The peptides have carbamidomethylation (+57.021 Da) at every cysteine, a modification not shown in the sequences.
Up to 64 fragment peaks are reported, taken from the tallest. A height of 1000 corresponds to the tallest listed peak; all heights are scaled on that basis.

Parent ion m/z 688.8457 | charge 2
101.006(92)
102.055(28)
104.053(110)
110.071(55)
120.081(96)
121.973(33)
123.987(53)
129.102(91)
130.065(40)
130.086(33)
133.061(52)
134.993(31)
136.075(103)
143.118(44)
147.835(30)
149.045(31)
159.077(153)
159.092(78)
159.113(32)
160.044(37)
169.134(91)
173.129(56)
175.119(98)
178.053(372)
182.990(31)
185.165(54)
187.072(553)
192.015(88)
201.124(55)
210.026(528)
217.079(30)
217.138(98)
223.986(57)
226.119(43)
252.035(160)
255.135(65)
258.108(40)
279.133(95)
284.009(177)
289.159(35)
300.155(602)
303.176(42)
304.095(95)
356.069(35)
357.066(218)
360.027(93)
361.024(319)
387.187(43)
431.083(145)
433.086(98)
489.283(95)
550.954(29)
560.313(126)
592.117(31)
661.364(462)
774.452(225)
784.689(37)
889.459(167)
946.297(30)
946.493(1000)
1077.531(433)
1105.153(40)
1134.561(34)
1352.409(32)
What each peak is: 175.119: y1 | 289.159: y2 | 489.283: y4 | 560.313: y5 | 661.364: y6 | 774.452: y7 | 889.459: y8 | 946.493: y9 | 1077.531: y10 | 187.072: b2 | 300.155: b3 | 159.077: a2 | 173.129: SL-CO internal | 201.124: SL internal | 304.095: MGD internal | 387.187: GDIT internal | 104.053: immonium M
Proposed sequence: DALMGDITASLNR
Match confidence: 0.99
Also possible: none
Bond coverage: 10 of 12 | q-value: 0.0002 | Precursor neutral mass: 1375.677 Da

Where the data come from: Proteins were proteolysed with trypsin. Mass spectrometer used: Orbitrap Fusion. Where isotope peaks gave a fragment's charge, it was converted to its singly charged m/z.